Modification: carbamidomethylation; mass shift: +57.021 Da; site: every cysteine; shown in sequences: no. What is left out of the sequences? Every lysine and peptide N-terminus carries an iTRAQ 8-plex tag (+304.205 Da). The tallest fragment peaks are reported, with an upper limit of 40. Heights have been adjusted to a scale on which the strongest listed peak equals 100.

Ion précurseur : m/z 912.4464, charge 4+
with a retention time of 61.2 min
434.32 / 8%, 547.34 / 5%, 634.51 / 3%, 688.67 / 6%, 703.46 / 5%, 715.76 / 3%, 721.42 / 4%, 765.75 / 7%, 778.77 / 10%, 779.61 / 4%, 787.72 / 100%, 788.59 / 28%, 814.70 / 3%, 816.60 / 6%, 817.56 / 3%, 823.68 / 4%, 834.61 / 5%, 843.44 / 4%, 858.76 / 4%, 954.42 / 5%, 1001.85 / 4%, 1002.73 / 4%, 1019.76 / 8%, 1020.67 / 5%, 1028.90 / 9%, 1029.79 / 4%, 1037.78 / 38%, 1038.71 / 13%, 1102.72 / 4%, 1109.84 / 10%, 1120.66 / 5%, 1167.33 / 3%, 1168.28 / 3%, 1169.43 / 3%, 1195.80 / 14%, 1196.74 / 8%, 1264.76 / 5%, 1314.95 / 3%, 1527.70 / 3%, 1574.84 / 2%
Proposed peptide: EISSIANTHGDSEANQDPTPVCTPTFLERR
Chance of being right: 90%
Modified residues: only the fixed ones
Monoisotopic mass: 3645.7636 Da
Error: -1.9 ppm
Intensity explained: 64%
Bond coverage: 12 of 29
From protein: MKI67 FHA domain-interacting nucleolar phosphoprotein (Nifk, Q5RJM0)
Ions assigned:
434.32 / 8% <b1>, 547.34 / 5% <b2>, 634.51 / 3% <b3>, 688.67 / 6% <y11++>, 703.46 / 5% <none>, 715.76 / 3% <none>, 721.42 / 4% <b4>, 765.75 / 7% <none>, 778.77 / 10% <y20+++>, 779.61 / 4% <none>, 787.72 / 100% <y13++>, 788.59 / 28% <none>, 814.70 / 3% <none>, 816.60 / 6% <b5-H2O>, 817.56 / 3% <b5-H2O M+1>, 823.68 / 4% <b13++>, 834.61 / 5% <b5>, 843.44 / 4% <none>, 858.76 / 4% <none>, 954.42 / 5% <none>, 1001.85 / 4% <none>, 1002.73 / 4% <none>, 1019.76 / 8% <y8 or b7>, 1020.67 / 5% <none>, 1028.90 / 9% <none>, 1029.79 / 4% <none>, 1037.78 / 38% <b17++>, 1038.71 / 13% <none>, 1102.72 / 4% <b8-H2O>, 1109.84 / 10% <y19++>, 1120.66 / 5% <b8>, 1167.33 / 3% <y20++>, 1168.28 / 3% <none>, 1169.43 / 3% <none>, 1195.80 / 14% <y21++>, 1196.74 / 8% <none>, 1264.76 / 5% <none>, 1314.95 / 3% <none>, 1527.70 / 3% <none>, 1574.84 / 2% <none>

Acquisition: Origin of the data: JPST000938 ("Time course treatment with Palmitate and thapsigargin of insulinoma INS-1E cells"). Source species: Rattus rattus. The sample: material: INS-1E insulinoma cells; strain: INS-1E. The proteins underwent trypsin digestion. For these measurements the instrument was LTQ Orbitrap Velos and fragmentation was done by CID. MS2 resolution: low (0.5 m/z tolerance).